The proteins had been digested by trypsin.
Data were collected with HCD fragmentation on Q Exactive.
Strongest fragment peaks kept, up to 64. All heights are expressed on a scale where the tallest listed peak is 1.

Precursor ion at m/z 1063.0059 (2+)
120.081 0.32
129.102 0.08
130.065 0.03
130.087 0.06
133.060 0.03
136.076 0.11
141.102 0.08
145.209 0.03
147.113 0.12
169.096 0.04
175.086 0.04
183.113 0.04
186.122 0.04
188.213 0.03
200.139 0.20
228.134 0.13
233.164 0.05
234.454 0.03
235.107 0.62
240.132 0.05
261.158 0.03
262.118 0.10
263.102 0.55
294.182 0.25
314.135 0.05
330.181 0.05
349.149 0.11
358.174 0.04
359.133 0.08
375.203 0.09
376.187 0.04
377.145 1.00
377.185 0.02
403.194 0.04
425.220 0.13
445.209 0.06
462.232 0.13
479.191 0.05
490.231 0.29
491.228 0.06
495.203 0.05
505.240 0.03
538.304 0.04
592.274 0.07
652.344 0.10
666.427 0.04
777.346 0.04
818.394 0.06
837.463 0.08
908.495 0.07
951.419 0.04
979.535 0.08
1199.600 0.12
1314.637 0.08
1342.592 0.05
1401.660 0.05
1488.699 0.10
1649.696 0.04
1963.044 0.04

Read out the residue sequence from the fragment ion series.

Charge 2+ and m/z 1063.0059 put the neutral mass of the precursor at 2123.997 Da.

Here is the y series, read from the C-terminus and starting from water plus a proton (19.018):
y1 147.113: +128.095 = K
y2 294.182: +147.069 = F
y3 425.220: +131.038 = M
y4 538.304: +113.084 = L/I
y5 652.344: +114.040 = N
y6 837.463: +185.119 = K(+57.02)
y7 908.495: +71.032 = A
y8 979.535: +71.040 = A
y10 1199.600: +220.065 = tentatively G + Y, order unknown
y11 1314.637: +115.037 = D
y12 1401.660: +87.023 = S
y13 1488.699: +87.039 = S
Last y ion to whole peptide (MH+): 636.31 = a gap of unknown composition

b fragments, read from the N-terminus, starting with one proton (1.007):
b2 263.102: +262.095 = tentatively D + F, or M + M, order unknown
b3 377.145: +114.043 = N
b4 490.231: +113.086 = L/I

Joining the ladders at b 490.231 and y 1488.699: 147.08 = F

Result: <gap 262.095>NLFSSD<gap 220.065>AAK[Carbamidomethyl]NLMFK, incomplete where a mass is shown. I and L are not distinguished.

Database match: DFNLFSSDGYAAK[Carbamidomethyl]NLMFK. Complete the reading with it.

Gap 262.095 -> DF (262.095)
Gap 220.065 -> GY (220.085)
Calculated mass 2123.999 Da; observed 2123.997 Da.

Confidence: fairly confident
Marked peaks:
mz,ion
147.113,y1 +K
294.182,y2 +F
425.220,y3 +M
538.304,y4 +L
652.344,y5 +N
837.463,y6 +K[Carbamidomethyl]
908.495,y7 +A
979.535,y8 +A
1199.600,y10 +GY
1314.637,y11 +D
1401.660,y12 +S
1488.699,y13 +S
818.394,y14++ +F
263.102,b2 +DF
377.145,b3 +N
490.231,b4 +L
129.102,y1-H2O
130.087,y1-NH3
359.133,b3-H2O
235.107,a2
349.149,a3
462.232,a4
200.139,int NL-CO
228.134,int NL
233.164,int LF-CO
261.158,int LF
262.118,int FN
375.203,int FNL
120.081,imm. F
136.076,imm. Y